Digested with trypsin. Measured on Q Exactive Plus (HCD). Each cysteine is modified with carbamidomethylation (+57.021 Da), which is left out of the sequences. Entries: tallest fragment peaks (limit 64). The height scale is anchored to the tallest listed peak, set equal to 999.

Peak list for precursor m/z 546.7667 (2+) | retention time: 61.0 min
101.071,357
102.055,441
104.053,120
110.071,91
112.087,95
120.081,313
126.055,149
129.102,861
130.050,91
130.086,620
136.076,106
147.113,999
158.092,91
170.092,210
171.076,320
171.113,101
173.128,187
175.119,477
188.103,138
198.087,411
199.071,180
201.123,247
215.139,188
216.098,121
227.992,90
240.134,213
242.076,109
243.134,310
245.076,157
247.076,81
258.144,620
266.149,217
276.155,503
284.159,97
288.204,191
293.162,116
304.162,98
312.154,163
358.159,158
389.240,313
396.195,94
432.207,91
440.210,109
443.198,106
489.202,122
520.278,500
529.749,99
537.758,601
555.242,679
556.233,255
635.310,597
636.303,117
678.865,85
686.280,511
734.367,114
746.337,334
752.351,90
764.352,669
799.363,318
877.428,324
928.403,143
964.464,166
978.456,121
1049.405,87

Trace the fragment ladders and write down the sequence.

Neutral precursor mass: 1091.519 Da, from m/z 546.7667 at charge 2+.

y series | from C-terminus | start H2O + H+ (19.018):
y1 147.113: +128.095 = K
y2 276.155: +129.042 = E
y3 389.240: +113.085 = L/I
y4 520.278: +131.038 = M
y5 635.310: +115.032 = D
y6 764.352: +129.042 = E
y7 877.428: +113.076 = L/I
y8 964.464: +87.036 = S
How far from the last y ion to MH+? 128.06 = Q

QSLEDMLEK matches; calculated mass 1091.517 Da. These steps cannot tell L from I.

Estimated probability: 99%
Fragment ions:
101.071,a1
102.055,immonium E
104.053,immonium M
129.102,y1-H2O
130.086,y1-NH3
147.113,y1
173.128,internal SL-CO
188.103,a2
198.087,b2-H2O
199.071,b2-NH3
201.123,internal SL
215.139,internal LE-CO
216.098,b2
243.134,internal LE
245.076,internal ED
247.076,internal DM
258.144,y2-H2O
276.155,y2
312.154,b3-NH3
358.159,internal LED
389.240,y3
440.210,b4-H2O
489.202,internal LEDM
520.278,y4
537.758,precursor-H2O^2
555.242,b5-H2O
556.233,b5-NH3
635.310,y5
686.280,b6-H2O
746.337,y6-H2O
764.352,y6
799.363,b7-H2O
877.428,y7
928.403,b8-H2O
964.464,y8